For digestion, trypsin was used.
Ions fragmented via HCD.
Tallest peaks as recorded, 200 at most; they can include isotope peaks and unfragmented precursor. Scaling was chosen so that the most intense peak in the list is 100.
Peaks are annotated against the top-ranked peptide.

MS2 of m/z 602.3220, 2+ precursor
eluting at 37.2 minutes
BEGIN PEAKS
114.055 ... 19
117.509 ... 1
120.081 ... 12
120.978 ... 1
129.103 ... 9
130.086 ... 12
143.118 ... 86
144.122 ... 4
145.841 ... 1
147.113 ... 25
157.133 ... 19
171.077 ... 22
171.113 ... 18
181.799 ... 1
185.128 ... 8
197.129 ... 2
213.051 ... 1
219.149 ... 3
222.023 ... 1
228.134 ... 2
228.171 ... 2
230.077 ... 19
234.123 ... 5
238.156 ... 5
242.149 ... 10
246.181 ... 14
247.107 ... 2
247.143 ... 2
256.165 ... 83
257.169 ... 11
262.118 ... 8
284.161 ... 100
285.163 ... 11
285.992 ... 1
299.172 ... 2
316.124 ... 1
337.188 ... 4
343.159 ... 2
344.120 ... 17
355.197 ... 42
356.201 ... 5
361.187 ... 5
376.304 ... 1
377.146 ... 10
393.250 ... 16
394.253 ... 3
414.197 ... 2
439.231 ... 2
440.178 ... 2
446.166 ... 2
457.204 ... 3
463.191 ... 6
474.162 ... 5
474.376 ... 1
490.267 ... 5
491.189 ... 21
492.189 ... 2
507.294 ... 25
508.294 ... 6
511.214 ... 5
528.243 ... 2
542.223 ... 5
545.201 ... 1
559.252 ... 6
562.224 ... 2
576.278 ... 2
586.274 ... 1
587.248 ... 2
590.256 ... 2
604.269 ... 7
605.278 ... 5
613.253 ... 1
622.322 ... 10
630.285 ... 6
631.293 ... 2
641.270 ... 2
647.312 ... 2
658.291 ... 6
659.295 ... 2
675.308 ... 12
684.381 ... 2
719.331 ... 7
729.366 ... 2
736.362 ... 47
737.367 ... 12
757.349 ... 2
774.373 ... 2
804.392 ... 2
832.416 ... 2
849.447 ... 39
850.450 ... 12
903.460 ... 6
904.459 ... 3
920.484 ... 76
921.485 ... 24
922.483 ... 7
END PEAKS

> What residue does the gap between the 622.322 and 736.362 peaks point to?
The gap equals 114.040 and corresponds to asparagine (N), which has a residue mass of 114.043.

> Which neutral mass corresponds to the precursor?
First m/z − 1.00728, then × 2: 1202.629 Da.

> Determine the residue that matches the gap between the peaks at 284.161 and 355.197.
The gap is 71.036, which matches alanine (A), residue mass 71.037.

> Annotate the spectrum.
- 147.113: y1
- 246.181: y2
- 393.250: y3
- 507.294: y4
- 622.322: y5
- 736.362: y6
- 849.447: y7
- 920.484: y8
- 114.055: b1
- 171.077: b2
- 284.161: b3
- 355.197: b4
- 129.103: y1-18
- 130.086: y1-17
- 228.171: y2-18
- 490.267: y4-17
- 719.331: y6-17
- 832.416: y7-17
- 903.460: y8-17
- 337.188: b4-18
- 256.165: a3
- 143.118: int. GI-28
- 157.133: int. IA-28
- 171.113: int. GI
- 185.128: int. IA
- 219.149: int. FV-28
- 228.134: int. LN
- 230.077: int. ND
- 234.123: int. NF-28
- 242.149: int. GIA
- 247.143: int. FV
- 262.118: int. NF
- 299.172: int. ALN
- 343.159: int. LND
- 344.120: int. NDN
- 361.187: int. NFV
- 377.146: int. DNF
- 414.197: int. ALND
- 457.204: int. LNDN
- 491.189: int. NDNF
- 120.081: imm. F
- 144.122: int. GI-28 13C
- 257.169: a3 13C
- 285.163: b3 13C
- 356.201: b4 13C
- 394.253: y3 13C
- 492.189: int. NDNF 13C
- 508.294: y4 13C
- 737.367: y6 13C
- 850.450: y7 13C
- 904.459: y8-17 13C
- 921.485: y8 13C
- 922.483: y8 13C2

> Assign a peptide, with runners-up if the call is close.
[+42.0106]-AGIALNDNFVK 99%

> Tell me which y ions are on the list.
y1, y2, y3, y4, y5, y6, y7 and y8.

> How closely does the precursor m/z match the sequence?
We calculate m/z 602.3220, so the error is -0.1 ppm.